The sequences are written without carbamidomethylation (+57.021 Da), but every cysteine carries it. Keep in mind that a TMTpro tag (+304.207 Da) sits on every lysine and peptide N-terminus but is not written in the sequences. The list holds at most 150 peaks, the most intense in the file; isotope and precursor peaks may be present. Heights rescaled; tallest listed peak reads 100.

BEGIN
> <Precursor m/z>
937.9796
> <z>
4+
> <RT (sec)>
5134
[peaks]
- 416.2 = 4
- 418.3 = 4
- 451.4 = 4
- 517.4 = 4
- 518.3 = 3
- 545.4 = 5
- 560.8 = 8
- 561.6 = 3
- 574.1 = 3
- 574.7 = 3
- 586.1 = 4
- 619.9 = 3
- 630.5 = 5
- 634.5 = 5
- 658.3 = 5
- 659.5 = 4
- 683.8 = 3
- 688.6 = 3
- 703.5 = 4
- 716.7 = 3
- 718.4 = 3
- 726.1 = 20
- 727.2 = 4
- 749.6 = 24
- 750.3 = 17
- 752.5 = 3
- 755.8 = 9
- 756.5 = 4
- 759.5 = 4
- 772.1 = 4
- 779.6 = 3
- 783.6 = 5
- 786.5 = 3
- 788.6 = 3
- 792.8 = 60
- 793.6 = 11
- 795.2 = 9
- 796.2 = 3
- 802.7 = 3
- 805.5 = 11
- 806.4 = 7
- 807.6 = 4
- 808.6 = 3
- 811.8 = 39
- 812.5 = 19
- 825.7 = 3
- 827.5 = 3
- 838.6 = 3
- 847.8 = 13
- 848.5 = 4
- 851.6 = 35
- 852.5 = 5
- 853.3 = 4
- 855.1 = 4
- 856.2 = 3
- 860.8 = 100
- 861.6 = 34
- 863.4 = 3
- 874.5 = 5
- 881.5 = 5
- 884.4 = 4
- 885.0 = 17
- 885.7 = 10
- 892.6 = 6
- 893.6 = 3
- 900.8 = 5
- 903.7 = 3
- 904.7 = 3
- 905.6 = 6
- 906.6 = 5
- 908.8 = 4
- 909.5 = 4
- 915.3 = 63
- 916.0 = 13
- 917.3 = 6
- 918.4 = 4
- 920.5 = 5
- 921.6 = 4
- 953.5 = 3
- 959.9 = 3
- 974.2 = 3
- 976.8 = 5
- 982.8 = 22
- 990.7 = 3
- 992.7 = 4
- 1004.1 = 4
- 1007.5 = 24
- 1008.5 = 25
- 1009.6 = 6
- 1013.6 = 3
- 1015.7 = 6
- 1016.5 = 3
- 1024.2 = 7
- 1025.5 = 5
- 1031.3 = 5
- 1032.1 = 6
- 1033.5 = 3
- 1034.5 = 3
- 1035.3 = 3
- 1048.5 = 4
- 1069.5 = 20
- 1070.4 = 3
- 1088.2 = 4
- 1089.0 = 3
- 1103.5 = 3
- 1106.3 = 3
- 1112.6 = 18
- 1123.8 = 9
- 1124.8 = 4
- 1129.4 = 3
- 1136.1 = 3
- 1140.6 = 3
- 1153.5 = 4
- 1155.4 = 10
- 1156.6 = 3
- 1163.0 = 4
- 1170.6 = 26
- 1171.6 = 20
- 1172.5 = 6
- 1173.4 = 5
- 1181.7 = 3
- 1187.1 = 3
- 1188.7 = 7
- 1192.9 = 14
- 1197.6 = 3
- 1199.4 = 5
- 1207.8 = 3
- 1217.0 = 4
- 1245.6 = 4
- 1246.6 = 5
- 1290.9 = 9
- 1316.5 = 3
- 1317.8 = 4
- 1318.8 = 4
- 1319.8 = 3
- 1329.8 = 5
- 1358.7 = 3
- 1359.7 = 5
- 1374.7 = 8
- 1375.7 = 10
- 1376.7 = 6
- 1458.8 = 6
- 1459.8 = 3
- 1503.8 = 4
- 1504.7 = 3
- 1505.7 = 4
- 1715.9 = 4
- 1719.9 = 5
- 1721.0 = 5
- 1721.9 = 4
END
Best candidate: GNKPDFHLAMPTEQAEGFYN[+0.9840]SFLEQLR
Match probability: 98%
Modified residues: deamidation on N20
Calculated monoisotopic mass: 3747.8852 Da
Share of listed intensity explained: 41%
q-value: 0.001
Protein match: D-aminoacyl-tRNA deacylase 1 (DTD1, Q8TEA8)
Organism: Homo sapiens
Precursor neutral mass: 3747.889 Da
Assignments:
m/z 416.2: y3
m/z 545.4: y4
m/z 805.5: y6
m/z 892.6: y7
m/z 1007.5: y8
m/z 1170.6: y9
m/z 1374.7: y11
m/z 1503.8: y12
m/z 795.2: b9 2+
m/z 1719.9: b10
m/z 726.1: b14 3+
m/z 1123.8: b15 2+
m/z 749.6: b15 3+
m/z 792.8: b16 3+
m/z 811.8: b17 3+
m/z 915.3: b19 3+
m/z 851.6: y14 2+ or b10-H2O 2+
m/z 860.8: b10 2+ or b18 3+
m/z 806.4: y6 isotope
m/z 893.6: y7 isotope
m/z 1171.6: y9 isotope
m/z 1504.7: y12 isotope
m/z 1721.0: b10 isotope

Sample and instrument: Origin (species): Homo sapiens. The sample: material: retina (macular punch inferior to fovea); mixed in multiplex: post-mortem interval 12 h and 18 h, 7 donors; fraction: high pH fraction 29% acetonitrile. The sample was digested using trypsin. Fragmentation: CID; instrument: Orbitrap Eclipse. Fragments were measured at unit resolution, so match them within 0.5 m/z.